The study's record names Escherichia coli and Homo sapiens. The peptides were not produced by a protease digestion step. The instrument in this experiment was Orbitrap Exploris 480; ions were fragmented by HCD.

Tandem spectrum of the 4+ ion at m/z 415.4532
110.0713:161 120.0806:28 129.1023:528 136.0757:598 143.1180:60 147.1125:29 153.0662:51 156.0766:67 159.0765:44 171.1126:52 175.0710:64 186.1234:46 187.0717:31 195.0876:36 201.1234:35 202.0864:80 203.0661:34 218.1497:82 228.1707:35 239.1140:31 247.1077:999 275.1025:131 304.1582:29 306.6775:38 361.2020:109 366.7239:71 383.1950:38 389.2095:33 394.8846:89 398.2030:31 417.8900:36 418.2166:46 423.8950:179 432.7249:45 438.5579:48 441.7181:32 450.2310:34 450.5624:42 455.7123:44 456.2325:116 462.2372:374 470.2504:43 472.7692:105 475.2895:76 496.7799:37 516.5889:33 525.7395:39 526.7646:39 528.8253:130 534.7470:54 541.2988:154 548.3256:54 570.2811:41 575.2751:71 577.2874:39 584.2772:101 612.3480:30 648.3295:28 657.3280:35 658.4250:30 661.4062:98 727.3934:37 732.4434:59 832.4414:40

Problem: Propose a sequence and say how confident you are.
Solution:
1. [Gln->pyro-Glu]-QYDSTHGKFHGTVKA - 0.99

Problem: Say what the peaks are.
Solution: a2 = 247.11, immonium Y = 136.08, y13+++ = 462.24, y12+++ = 423.90, immonium H = 110.07, y10++ = 541.30, b2 = 275.10, y10+++ = 361.20, y9++ = 472.77, y11+++ = 394.88, y2 = 218.15, y5 = 475.29, int(DS-CO) = 175.07, int(GK) = 186.12, int(GT) = 159.08, int(HGKF) = 470.25, y6++ = 306.68, int(HG) = 195.09, y2-NH3 = 201.12, int(VK) = 228.17, int(DS) = 203.07, y14+++ = 516.59, int(TH) = 239.11, y6 = 612.35, immonium F = 120.08

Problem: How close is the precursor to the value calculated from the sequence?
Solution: -0.7 ppm, based on a calculated m/z of 415.4535.

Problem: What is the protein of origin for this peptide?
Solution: Glyceraldehyde-3-phosphate dehydrogenase (GAPDH, P04406, Homo sapiens), residues 48 to 62.

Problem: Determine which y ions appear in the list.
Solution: y2, y5, y6, y9, y10, y11, y12, y13 and y14.